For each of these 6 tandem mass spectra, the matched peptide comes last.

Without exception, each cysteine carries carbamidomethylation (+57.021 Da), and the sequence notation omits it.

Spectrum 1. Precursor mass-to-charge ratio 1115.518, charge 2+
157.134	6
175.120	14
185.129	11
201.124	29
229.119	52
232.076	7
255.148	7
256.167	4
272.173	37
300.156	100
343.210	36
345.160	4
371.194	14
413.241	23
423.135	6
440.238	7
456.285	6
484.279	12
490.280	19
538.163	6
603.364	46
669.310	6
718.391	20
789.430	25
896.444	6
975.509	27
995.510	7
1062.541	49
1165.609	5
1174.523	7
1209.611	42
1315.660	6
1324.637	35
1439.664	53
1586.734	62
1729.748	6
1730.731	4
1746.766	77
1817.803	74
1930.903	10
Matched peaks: 175.120 y1, 272.173 y2, 343.210 y3, 490.280 y4, 603.364 y5, 718.391 y6, 789.430 y7, 975.509 y8, 1062.541 y9, 1209.611 y10, 1324.637 y11, 1439.664 y12, 1586.734 y13, 1746.766 y14, 1817.803 y15, 1930.903 y16, 229.119 b2, 300.156 b3, 413.241 b4, 484.279 b5, 255.148 y2-NH3, 1729.748 y14-NH3, 201.124 a2, 456.285 a5, 157.134 int. IA-CO, 185.129 int. IA, 232.076 int. AC, 256.167 int. ALA, 345.160 int. LAC, 423.135 int. CFD, 538.163 int. CFDD
Proposed peptide: DIALACFDDFSWADLFAPR (99%)
Mods: only the fixed ones; Chemical formula: C103H144N24O30S; Backbone bonds with an ion: 17 of 18

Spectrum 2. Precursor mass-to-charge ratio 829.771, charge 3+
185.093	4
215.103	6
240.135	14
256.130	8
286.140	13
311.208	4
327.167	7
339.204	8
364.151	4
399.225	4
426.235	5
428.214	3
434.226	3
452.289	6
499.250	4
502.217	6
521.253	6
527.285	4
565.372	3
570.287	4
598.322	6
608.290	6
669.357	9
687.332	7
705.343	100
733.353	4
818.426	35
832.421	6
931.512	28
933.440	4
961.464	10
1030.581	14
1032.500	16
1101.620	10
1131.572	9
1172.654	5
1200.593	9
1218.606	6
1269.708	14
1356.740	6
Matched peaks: 434.226 y4, 521.253 y5, 608.290 y6, 705.343 y7, 818.426 y8, 931.512 y9, 1030.581 y10, 1101.620 y11, 1172.654 y12, 1269.708 y13, 1356.740 y14, 215.103 b2, 286.140 b3, 399.225 b4, 527.285 b5, 598.322 b6, 669.357 b7, 832.421 b8, 961.464 b9, 1032.500 b10, 1131.572 b11, 1218.606 b12, 687.332 y7-H2O, 1200.593 b12-H2O, 185.093 int. SP, 240.135 int. PAA, 256.130 int. SPA, 327.167 int. SPAA, 339.204 int. PAAV, 364.151 int. AYE, 428.214 int. DALQ, 452.289 int. PAAVL, 502.217 int. PSSTE, 565.372 int. PAAVLL
Proposed peptide: VDALQAAYEAVSPAAVLLPSSTEGK (99%)
Mods: none; Chemical formula: C110H179N27O38; Backbone bonds with an ion: 20 of 24

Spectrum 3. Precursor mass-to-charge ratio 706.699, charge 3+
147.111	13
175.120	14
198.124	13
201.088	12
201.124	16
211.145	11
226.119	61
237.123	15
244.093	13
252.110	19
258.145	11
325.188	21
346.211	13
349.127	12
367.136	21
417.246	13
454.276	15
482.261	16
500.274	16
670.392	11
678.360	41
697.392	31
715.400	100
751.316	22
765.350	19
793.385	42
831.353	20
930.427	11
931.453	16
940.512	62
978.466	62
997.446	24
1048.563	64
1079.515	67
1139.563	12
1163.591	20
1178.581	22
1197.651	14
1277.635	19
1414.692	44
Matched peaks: 147.111 y1, 346.211 y3, 417.246 y4, 678.360 y6, 793.385 y7, 978.466 y9, 1079.515 y10, 1178.581 y11, 258.145 b5²⁺, 715.400 b7, 940.512 b9, 1197.651 b12, 198.124 b2-H2O, 697.392 b7-H2O, 201.124 int. TV, 226.119 int. PQ, 244.093 int. QD, 325.188 int. VPQ, 500.274 int. PTTTV
Proposed peptide: KSPTTTVPQVTGQDFNAAQK (99%)
Mods: none; Chemical formula: C91H148N26O32; Backbone bonds with an ion: 11 of 19

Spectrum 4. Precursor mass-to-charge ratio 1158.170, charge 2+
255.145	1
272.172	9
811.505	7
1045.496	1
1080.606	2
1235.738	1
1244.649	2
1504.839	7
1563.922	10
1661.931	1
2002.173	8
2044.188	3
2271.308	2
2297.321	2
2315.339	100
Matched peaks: 272.172 y2, 811.505 y7, 1080.606 y10, 1563.922 y14, 2002.173 y18, 1235.738 b11, 1504.839 b14, 2044.188 b19, 255.145 y2-NH3, 1661.931 y15-NH3, 2315.339 parent
Proposed peptide: LAEPLLDITIRPGDALLLEPR (90%)
Mods: none; Chemical formula: C105H179N27O31; Backbone bonds with an ion: 5 of 20

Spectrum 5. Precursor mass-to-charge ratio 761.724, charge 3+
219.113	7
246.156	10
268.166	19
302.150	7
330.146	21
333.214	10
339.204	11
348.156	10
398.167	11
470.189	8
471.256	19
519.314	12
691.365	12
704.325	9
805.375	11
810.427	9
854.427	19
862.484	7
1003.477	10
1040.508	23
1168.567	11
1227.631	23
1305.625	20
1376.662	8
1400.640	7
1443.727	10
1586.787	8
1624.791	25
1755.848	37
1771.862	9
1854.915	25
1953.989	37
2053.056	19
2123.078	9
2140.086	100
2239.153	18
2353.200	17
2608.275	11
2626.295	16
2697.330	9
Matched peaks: 246.156 y2, 862.484 y8, 1227.631 y11, 1624.791 y15, 1771.862 y16
Proposed peptide: LLGIDFPGQDPHMFAVIADAR (90%)
Mods: none; Chemical formula: C104H159N27O29S; Backbone bonds with an ion: 5 of 20

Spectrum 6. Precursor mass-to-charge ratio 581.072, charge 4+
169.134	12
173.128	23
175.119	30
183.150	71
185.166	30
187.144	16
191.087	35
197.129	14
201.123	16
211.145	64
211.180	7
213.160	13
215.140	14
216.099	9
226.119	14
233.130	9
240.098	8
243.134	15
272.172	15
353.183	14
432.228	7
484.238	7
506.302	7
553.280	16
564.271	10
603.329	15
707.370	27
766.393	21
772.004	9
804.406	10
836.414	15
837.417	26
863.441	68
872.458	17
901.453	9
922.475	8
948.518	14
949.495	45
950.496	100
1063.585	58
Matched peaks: 175.119 y1, 603.329 y4, 766.393 y5, 863.441 y6, 432.228 y6²⁺, 213.160 b2, 185.166 a2
Proposed peptide: LVPVHVQDLTAATIPYWELR (90%)
Mods: none; Chemical formula: C109H169N27O29; Backbone bonds with an ion: 5 of 19

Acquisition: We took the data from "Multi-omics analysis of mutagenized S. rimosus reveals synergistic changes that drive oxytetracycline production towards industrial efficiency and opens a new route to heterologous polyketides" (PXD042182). This sample is of Streptomyces rimosus subsp. rimosus origin. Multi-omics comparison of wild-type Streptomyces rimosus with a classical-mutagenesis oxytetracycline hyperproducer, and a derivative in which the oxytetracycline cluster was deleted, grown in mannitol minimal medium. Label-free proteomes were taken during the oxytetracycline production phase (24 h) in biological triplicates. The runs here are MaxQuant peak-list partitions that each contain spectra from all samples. Protein digestion was performed with trypsin. MS/MS acquired on Q Exactive HF. Where isotope peaks gave a fragment's charge, it was converted to its singly charged m/z.